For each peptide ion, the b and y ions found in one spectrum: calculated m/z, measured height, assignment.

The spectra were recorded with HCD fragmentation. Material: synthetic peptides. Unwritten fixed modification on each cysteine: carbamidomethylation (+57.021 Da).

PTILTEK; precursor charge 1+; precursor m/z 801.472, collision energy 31
147.113 250 y1
199.108 230 b2
312.192 859 b3
377.203 839 y3
425.276 579 b4
490.287 999 y4
526.324 460 b5
603.371 340 y5
655.366 500 b6
704.419 120 y6

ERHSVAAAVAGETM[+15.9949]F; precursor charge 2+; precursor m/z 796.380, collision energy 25
286.151 92 b2
313.122 569 y2
411.714 92 b8++
414.169 630 y3
423.210 92 b3
496.767 61 b10++
525.278 77 b11++
589.799 307 b12++
600.233 307 y5
609.310 307 b5
640.323 400 b13++
671.271 707 y6
680.347 200 b6
713.841 768 b14++
751.385 338 b7
770.339 246 y7
822.422 353 b8
841.376 154 y8
921.490 999 b9
983.450 108 y10
992.527 692 b10
1049.549 92 b11
1178.591 584 b12
1279.639 292 b13
1306.610 92 y13

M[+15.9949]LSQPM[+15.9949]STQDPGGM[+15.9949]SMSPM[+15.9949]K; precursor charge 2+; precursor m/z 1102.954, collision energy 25
261.127 290 b2
348.159 60 b3
391.201 220 y3
476.217 230 b4
720.305 60 b6
865.349 979 y16++
929.378 150 y17++
972.894 150 y18++
1054.437 999 y10
1151.471 360 b10
1169.464 200 y11
1297.522 140 y12
1305.545 40 b12
1398.570 50 y13
1485.602 60 y14
1729.690 519 y16

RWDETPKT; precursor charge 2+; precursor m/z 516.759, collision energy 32
120.066 50 y1
248.160 50 y2
294.132 10 b4++
343.188 20 b2
344.656 20 b5++
345.213 140 y3
446.261 10 y4
457.230 40 b7++
458.215 180 b3
575.304 10 y5
587.257 340 b4
688.305 999 b5
785.358 20 b6
913.453 50 b7

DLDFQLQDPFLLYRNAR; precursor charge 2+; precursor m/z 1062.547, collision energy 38
175.119 60 y1
229.118 70 b2
246.156 10 y2
344.145 170 b3
360.199 30 y3
491.214 30 b4
526.804 10 y8++
575.330 999 y9++
679.363 10 y5
732.356 10 b6
890.978 70 y14++
905.532 20 y7
1005.034 20 y16++
1149.653 80 y9

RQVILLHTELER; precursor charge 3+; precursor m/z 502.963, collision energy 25
175.119 120 y1
249.163 10 b4++
305.705 50 b5++
384.235 20 b3
392.701 529 y6++
417.246 80 y3
430.777 450 b7++
449.243 100 y7++
481.301 180 b8++
505.785 20 y8++
545.822 90 b9++
546.288 220 y4
602.364 50 b10++
610.404 430 b5
647.336 999 y5
666.885 170 b11++
675.891 30 y11++
723.488 899 b6
784.395 340 y6
860.547 30 b7
897.479 60 y7
1010.563 40 y8

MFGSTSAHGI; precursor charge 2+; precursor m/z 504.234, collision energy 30
132.102 60 y1
189.123 20 y2
279.116 260 b2
326.182 240 y3
336.138 70 b3
397.219 40 y4
438.714 50 y9++
484.251 70 y5
585.299 100 y6
672.331 120 y7
729.353 999 y8
876.421 350 y9

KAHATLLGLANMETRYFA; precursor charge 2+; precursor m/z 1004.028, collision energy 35
200.139 160 b2
237.123 60 y2
337.198 400 b3
408.235 310 b4
509.283 160 b5
556.288 110 y4
622.367 310 b6
657.336 629 y5
735.451 260 b7
786.378 110 y6
792.473 110 b8
804.438 60 b15++
904.462 80 y16++
905.557 70 b9
917.419 120 y7
976.594 70 b10
1031.462 230 y8
1102.499 450 y9
1215.583 180 y10
1272.604 999 y11
1385.688 589 y12
1599.820 110 y14

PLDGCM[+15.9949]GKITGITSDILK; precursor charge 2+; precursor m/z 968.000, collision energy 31
147.113 290 y1
211.144 90 b2
260.197 400 y2
326.171 280 b3
373.281 220 y3
383.193 60 b4
488.308 90 y4
543.223 80 b5
575.340 100 y5
630.310 110 b12++
676.388 260 y6
680.834 130 b13++
690.259 80 b6
696.892 50 y13++
724.350 50 b14++
781.863 999 b15++
805.418 330 y15++
838.405 240 b16++
846.493 210 y8
862.932 280 y16++
875.375 230 b8
919.474 80 y17++
947.541 400 y9
988.459 140 b9
1060.625 330 y10
1089.507 80 b10
1188.720 70 y11
1245.741 220 y12
1259.612 150 b12
1562.719 150 b15
1609.829 50 y15
1675.803 70 b16

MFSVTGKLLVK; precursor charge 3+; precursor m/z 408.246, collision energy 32
147.113 594 y1
246.181 291 y2
279.116 114 b2
300.726 25 y5++
329.237 38 y6++
359.265 228 y3
366.148 38 b3
379.760 430 y7++
429.295 190 y8++
472.349 253 y4
472.811 341 y9++
546.345 164 y10++
600.444 76 y5
657.466 417 y6
758.513 999 y7
857.582 202 y8
864.465 25 b8
944.614 139 y9

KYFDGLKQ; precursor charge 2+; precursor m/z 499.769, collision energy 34
147.076 999 y1
275.171 866 y2
292.166 333 b2
439.234 200 b3
445.277 333 y4
554.261 333 b4
560.304 200 y5
611.282 133 b5
707.372 599 y6
724.366 732 b6
852.461 266 b7
870.436 400 y7

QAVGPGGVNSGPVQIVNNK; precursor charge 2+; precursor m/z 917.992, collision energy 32
147.113 390 y1
200.103 699 b2
261.156 490 y2
299.171 779 b3
375.199 979 y3
474.267 999 y4
587.351 270 y5
715.410 370 y6
740.399 669 y15++
768.910 450 y16++
911.531 400 y8
924.453 420 b11
968.552 420 y9
1055.584 490 y10
1169.627 709 y11
1479.791 400 y15
1536.813 569 y16